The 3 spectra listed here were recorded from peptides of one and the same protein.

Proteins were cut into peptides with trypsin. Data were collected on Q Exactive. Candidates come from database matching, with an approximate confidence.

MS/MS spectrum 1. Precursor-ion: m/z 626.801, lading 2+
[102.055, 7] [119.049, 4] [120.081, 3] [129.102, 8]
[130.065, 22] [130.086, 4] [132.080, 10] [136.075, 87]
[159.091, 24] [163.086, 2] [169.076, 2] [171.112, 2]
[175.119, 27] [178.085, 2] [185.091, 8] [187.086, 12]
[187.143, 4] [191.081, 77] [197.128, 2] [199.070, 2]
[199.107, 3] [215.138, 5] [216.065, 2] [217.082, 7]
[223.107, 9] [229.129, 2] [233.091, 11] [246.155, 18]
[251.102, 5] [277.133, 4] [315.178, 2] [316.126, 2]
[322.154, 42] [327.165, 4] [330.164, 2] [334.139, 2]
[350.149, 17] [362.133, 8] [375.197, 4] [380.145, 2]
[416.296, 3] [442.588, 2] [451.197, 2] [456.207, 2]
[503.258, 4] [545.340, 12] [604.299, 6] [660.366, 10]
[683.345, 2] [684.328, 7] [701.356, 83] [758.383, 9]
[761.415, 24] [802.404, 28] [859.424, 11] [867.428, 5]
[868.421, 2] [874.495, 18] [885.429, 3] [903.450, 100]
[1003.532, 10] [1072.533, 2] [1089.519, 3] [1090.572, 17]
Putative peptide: YWTTPTQEAR (99%)
Matched peaks:
- 102.055: imm(E)
- 136.075: imm(Y)
- 159.091: imm(W)
- 171.112: internal TP-CO
- 175.119: y1
- 199.107: internal TP
- 229.129: y2-NH3
- 246.155: y2
- 322.154: a2
- 327.165: internal PTQ
- 350.149: b2
- 375.197: y3
- 451.197: b3
- 456.207: internal PTQE
- 503.258: y4
- 604.299: y5
- 683.345: y6-H2O
- 684.328: y6-NH3
- 701.356: y6
- 802.404: y7
- 903.450: y8
- 1089.519: y9
Probably mixed in: YSELTDELKR [z=2] - b2 251.102, b3 380.145, y3 416.296, y4 545.340, y5 660.366, y6 761.415, y7 874.495, y8 1003.532, y9 1090.572

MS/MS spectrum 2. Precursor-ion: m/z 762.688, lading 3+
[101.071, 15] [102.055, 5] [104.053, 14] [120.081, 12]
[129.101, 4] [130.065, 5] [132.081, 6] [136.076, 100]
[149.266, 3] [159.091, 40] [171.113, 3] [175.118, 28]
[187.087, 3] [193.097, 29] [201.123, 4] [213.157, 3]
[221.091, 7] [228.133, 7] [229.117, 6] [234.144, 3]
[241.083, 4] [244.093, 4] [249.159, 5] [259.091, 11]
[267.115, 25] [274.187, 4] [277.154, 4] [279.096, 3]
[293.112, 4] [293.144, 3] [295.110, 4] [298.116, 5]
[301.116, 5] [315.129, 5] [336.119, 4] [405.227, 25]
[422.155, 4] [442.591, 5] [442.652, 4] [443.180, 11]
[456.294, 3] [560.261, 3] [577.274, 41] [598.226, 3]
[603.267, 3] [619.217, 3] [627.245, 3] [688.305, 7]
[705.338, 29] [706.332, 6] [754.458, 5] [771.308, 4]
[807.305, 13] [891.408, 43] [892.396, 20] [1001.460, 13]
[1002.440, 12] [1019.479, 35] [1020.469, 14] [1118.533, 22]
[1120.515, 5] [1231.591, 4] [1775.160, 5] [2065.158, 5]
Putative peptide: GYDQAVEEYLVQWQGDMVR (99%)
Matched peaks:
- 101.071: imm(Q)
- 102.055: imm(E)
- 104.053: imm(M)
- 136.076: imm(Y)
- 159.091: imm(W)
- 171.113: internal AV
- 175.118: y1
- 193.097: a2
- 201.123: internal VE-CO
- 213.157: internal LV
- 221.091: b2
- 228.133: internal VQ
- 229.117: internal VE
- 241.083: internal EE-H2O
- 244.093: internal DQ
- 249.159: internal YL-CO
- 259.091: internal EE
- 274.187: y2
- 277.154: internal YL
- 279.096: internal YD
- 293.112: internal EY
- 315.129: internal DQA
- 336.119: b3
- 405.227: y3
- 422.155: internal EEY
- 577.274: y5
- 688.305: y6-NH3
- 705.338: y6
- 891.408: y7
- 1001.460: y8-H2O
- 1002.440: y8-NH3
- 1019.479: y8
- 1118.533: y9

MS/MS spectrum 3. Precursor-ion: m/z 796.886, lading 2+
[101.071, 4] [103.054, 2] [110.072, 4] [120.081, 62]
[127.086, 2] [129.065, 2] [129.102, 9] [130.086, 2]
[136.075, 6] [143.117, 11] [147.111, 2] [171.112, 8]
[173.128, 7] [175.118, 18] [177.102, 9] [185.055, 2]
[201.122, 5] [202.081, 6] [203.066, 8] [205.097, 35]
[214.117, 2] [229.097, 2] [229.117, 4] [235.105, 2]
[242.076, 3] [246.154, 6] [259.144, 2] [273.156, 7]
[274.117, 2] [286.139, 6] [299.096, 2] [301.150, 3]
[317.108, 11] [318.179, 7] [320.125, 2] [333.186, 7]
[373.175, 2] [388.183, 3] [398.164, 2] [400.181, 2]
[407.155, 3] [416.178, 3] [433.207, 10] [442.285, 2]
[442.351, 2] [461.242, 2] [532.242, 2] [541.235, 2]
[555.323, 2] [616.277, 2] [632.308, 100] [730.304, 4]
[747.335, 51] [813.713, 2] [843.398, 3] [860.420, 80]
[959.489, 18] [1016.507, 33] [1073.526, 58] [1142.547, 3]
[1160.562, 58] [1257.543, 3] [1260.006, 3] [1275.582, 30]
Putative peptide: FGLDSGGVLDGNQSAR (99%)
Matched peaks:
- 101.071: imm(Q)
- 120.081: imm(F)
- 143.117: internal GL-CO
- 171.112: internal GL
- 175.118: y1
- 177.102: a2
- 185.055: internal DS-H2O
- 201.122: internal LD-CO
- 202.081: internal SGG
- 203.066: internal DS
- 205.097: b2
- 214.117: internal GGV
- 229.117: internal LD
- 246.154: y2
- 286.139: internal GLD
- 301.150: internal SGGV
- 317.108: internal DSGG
- 318.179: b3
- 333.186: y3
- 400.181: internal LDGN
- 433.207: b4
- 461.242: y4
- 616.277: b7-H2O
- 632.308: y6
- 730.304: y7-NH3
- 747.335: y7
- 843.398: y8-NH3
- 860.420: y8
- 959.489: y9
- 1016.507: y10
- 1073.526: y11
- 1142.547: y12-H2O
- 1160.562: y12
- 1275.582: y13

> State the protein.
Alpha-D-phosphohexomutase alpha/beta/alpha domain-containing protein (HMPREF9195_00290, A0AA87TH41, Treponema medium).

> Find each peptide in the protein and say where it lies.
FGLDSGGVLDGNQSAR (141-156), YWTTPTQEAR (485-494), GYDQAVEEYLVQWQGDMVR (594-612).

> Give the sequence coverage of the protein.
Coverage 7% (45/622 residues).